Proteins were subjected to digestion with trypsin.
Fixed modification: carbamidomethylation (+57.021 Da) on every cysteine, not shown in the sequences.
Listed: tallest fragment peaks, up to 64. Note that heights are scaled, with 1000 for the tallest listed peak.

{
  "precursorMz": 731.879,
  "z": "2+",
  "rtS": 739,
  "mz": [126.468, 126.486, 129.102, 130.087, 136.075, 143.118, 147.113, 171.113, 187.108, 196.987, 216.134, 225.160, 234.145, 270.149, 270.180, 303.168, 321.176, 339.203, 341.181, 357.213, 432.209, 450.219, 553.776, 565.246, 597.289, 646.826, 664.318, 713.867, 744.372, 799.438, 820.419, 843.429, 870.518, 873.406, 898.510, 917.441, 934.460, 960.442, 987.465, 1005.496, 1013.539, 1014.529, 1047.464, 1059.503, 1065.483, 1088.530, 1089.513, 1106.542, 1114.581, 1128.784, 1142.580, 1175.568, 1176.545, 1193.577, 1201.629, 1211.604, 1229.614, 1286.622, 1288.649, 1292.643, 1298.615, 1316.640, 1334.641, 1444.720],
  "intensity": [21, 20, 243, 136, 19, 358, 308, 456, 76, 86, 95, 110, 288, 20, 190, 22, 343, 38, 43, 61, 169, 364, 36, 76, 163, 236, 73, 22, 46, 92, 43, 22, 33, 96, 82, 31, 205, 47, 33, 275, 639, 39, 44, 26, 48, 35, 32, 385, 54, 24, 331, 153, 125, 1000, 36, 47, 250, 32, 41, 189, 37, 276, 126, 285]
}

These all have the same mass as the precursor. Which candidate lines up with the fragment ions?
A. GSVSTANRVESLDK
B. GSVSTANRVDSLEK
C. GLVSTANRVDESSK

Answer: C
Compare the matched b and y ions: 5 for A, 3 for B and 24 for C.

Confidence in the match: firm
Identified fragments: 147.113 -> y(1); 234.145 -> y(2); 321.176 -> y(3); 450.219 -> y(4); 565.246 -> y(5); 664.318 -> y(6); 820.419 -> y(7); 934.460 -> y(8); 1005.496 -> y(9); 1106.542 -> y(10); 553.776 -> y(10)++; 1193.577 -> y(11); 597.289 -> y(11)++; 1292.643 -> y(12); 646.826 -> y(12)++; 171.113 -> b(2); 270.180 -> b(3); 357.213 -> b(4); 799.438 -> b(8); 898.510 -> b(9); 1013.539 -> b(10); 1142.580 -> b(11); 1229.614 -> b(12); 1316.640 -> b(13); 129.102 -> y(1)-H2O; 130.087 -> y(1)-NH3; 216.134 -> y(2)-H2O; 303.168 -> y(3)-H2O; 432.209 -> y(4)-H2O; 917.441 -> y(8)-NH3; 1088.530 -> y(10)-H2O; 1089.513 -> y(10)-NH3; 1175.568 -> y(11)-H2O; 1176.545 -> y(11)-NH3; 339.203 -> b(4)-H2O; 1211.604 -> b(12)-H2O; 143.118 -> a(2); 870.518 -> a(9); 1114.581 -> a(11); 1288.649 -> a(13); 187.108 -> int(VS)